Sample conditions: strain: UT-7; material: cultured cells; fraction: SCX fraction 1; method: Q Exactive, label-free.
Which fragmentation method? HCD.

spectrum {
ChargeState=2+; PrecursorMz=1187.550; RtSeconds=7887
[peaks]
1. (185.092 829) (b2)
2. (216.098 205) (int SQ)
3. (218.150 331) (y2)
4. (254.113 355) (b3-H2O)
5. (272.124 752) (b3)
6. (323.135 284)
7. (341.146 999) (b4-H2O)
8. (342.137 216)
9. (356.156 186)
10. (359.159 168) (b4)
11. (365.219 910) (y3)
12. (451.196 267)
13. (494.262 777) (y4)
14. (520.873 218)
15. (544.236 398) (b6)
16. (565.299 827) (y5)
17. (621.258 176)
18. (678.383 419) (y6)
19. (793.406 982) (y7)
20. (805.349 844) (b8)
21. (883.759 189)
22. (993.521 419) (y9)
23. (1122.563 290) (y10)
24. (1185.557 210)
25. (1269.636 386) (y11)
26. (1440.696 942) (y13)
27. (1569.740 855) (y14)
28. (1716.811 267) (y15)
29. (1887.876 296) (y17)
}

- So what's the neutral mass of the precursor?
  2373.085 Da, i.e. (m/z − 1.00728) × 2.

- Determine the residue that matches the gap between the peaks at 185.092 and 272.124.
  The residue mass of serine (S) is 87.032, which matches the gap of 87.032.

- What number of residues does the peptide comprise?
  22 amino acid residues.

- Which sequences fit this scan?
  {"(ac)-AASSQGNFEGNFESLDLAEFAK": "99%"}